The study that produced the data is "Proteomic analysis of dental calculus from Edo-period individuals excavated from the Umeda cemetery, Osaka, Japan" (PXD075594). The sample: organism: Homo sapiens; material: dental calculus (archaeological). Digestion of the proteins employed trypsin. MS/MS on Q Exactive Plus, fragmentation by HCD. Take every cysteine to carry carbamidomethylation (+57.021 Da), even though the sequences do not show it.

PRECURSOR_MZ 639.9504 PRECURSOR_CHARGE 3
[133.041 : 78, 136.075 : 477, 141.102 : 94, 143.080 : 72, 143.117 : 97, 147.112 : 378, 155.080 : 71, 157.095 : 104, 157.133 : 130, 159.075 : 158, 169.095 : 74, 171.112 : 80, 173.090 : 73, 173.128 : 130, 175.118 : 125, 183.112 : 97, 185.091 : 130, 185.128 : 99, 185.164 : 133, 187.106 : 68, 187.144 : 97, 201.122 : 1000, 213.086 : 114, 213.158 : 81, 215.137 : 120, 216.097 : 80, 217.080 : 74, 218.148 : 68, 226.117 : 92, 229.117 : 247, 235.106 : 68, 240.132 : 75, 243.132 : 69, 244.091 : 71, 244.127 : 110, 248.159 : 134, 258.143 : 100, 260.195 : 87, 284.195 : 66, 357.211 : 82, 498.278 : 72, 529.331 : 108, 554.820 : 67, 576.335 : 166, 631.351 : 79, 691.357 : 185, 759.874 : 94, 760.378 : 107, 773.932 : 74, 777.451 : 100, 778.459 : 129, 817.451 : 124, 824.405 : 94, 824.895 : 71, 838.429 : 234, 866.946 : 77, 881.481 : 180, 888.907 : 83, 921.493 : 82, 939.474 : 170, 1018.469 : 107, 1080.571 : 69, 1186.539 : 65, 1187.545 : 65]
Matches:
* DIETDSASCTFDSQLTK: 0.99
Mods: only the fixed ones; Molecular formula: C78H124N20O34S; Mass error: -0.8 ppm; Cleavages seen: 8 of 16; Order not shown by the fragments: D1-I2, E3-A7, S8-C9, S13-L15
Ions assigned: 147.112 [y1]; 248.159 [y2]; 576.335 [y5]; 691.357 [y6]; 838.429 [y7]; 939.474 [y8]; 1186.539 [y10]; 229.117 [b2]; 201.122 [a2]; 133.041 [Imm-C(cam)]; 1187.545 [y10 13C]